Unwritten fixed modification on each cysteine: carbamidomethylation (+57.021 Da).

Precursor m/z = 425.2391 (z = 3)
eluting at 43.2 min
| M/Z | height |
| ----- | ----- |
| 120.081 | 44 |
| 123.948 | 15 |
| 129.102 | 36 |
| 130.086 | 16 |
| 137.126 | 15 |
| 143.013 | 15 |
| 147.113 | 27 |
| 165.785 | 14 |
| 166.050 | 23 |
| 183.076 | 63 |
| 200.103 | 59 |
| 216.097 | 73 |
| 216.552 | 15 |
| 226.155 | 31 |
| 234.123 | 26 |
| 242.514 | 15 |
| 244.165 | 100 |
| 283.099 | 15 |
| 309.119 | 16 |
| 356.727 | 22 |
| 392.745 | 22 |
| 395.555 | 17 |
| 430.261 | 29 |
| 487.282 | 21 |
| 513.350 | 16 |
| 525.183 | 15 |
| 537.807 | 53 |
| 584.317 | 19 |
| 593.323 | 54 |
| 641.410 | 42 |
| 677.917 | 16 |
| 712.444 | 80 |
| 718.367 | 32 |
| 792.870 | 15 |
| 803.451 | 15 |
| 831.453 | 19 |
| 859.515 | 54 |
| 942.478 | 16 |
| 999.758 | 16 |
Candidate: AQTNFAQRIPK
Confidence: 0.99
Other possibilities: n/a
Chemical formula: C56H92N18O16
Precursor error: +1.3 ppm
Cleavages seen: 8 of 10
Source protein: ATP-dependent 6-phosphofructokinase (LOC113496310, A0A7E5VSY2)
Protein positions: 731-741
Organism: Trichoplusia ni
Residues the ladder does not order: A1-Q2, R8-I9
Ion assignments: 120.081 is imm F, 129.102 is y1-H2O, 130.086 is y1-NH3, 147.113 is y1, 183.076 is b2-NH3, 200.103 is b2, 216.097 is int. TN, 226.155 is y2-H2O, 244.165 is y2, 356.727 is y6++, 430.261 is y7++, 487.282 is y8++, 513.350 is y4, 537.807 is y9++, 593.323 is y10-NH3++, 641.410 is y5, 712.444 is y6, 859.515 is y7

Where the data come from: The origin of the sample is Trichoplusia ni. The protease used was trypsin. The instrument in this experiment was Orbitrap Exploris 480; ions were fragmented by HCD.